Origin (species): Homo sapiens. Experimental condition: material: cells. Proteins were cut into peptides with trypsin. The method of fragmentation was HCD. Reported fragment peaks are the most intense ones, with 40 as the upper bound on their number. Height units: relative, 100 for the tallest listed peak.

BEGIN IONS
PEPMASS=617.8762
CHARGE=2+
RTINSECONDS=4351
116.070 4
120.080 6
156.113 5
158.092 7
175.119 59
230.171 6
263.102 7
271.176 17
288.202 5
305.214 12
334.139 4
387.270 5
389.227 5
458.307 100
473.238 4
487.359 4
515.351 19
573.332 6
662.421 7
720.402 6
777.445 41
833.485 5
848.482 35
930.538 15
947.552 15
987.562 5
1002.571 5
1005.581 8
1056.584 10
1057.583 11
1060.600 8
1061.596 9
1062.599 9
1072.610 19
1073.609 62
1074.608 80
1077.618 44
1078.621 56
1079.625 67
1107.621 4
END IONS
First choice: [+304.2071]-PLFDAVIR
Assignment confidence: 0.99
Modified residues: a TMTpro tag on the N-terminus
Formula: C52[13C]7H96N12[15N]2O14
Mass error: -2.2 ppm
Protein: Protein timeless homolog (TIMELESS, Q9UNS1)
Protein positions: 77-84
Organism: Homo sapiens
Measured neutral mass: 1233.738 Da
Assigned peaks: 120.080 [Imm-F] | 158.092 [y1-NH3] | 175.119 [y1] | 263.102 [int. FD] | 271.176 [y2-NH3] | 288.202 [y2] | 305.214 [whole tag] | 334.139 [int. FDA] | 387.270 [y3] | 458.307 [y4] | 487.359 [a2] | 515.351 [b2] | 573.332 [y5] | 662.421 [b3] | 720.402 [y6] | 777.445 [b4] | 833.485 [y7] | 848.482 [b5] | 947.552 [b6]